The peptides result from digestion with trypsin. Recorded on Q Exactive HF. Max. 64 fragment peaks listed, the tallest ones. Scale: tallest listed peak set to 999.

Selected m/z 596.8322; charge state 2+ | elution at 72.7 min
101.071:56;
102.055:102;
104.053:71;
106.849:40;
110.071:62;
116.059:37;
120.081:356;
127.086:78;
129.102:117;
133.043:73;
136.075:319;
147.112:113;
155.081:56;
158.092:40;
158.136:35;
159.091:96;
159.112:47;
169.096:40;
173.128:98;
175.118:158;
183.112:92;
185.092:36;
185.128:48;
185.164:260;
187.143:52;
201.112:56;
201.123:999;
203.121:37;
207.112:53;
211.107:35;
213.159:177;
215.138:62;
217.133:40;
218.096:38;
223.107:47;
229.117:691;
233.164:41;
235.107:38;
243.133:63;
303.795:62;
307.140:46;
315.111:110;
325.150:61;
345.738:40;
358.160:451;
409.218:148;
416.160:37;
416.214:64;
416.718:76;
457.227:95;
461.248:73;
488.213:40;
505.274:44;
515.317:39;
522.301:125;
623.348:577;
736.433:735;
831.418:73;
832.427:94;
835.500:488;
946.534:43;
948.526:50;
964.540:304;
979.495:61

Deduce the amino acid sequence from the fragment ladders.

A neutral mass of 1191.650 Da follows from the precursor at m/z 596.8322 with charge 2+.

Reading from the C-terminal end, the y series starts at water plus a proton (19.018):
y1 175.118: +156.100 = R
y3 409.218: +234.100 = a gap that fits A + Y, or F + S, or H + P (order open)
y4 522.301: +113.083 = L/I
y5 623.348: +101.047 = T
y6 736.433: +113.085 = L/I
y7 835.500: +99.067 = V
y8 964.540: +129.040 = E
Subtracting the last y ion from MH+: 228.12 = a gap that fits D + L/I, or E + V (order open)

b ladder, starting at 1.007 for a proton, read from the N-terminus:
b2 229.117: +228.110 = a gap that fits D + L/I, or E + V, or M + P (order open)
b3 358.160: +129.043 = E
b4 457.227: +99.067 = V

So far the sequence reads <228.110>EVLTL<234.100>R, with masses in place of the unread parts. L = Leu or Ile.

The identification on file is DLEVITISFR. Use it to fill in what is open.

228.110 Da is DL, whose residues add up to 228.111.
234.100 Da is SF, whose residues add up to 234.100.
Whole peptide: calculated 1191.650 Da, measured 1191.650.

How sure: 99%
Assigned peaks: y1 = 175.118, y3 = 409.218, y4 = 522.301, y5 = 623.348, y6 = 736.433, y7 = 835.500, y8 = 964.540, b2 = 229.117, b3 = 358.160, b4 = 457.227, y1-NH3 = 158.092, y4-NH3 = 505.274, y8-H2O = 946.534, b2-H2O = 211.107, a2 = 201.123, int. VI-CO = 185.164, int. IT-CO = 187.143, int. SF-CO = 207.112, int. VI = 213.159, int. IT = 215.138, int. SF = 235.107, int. LE = 243.133, immonium E = 102.055, immonium F = 120.081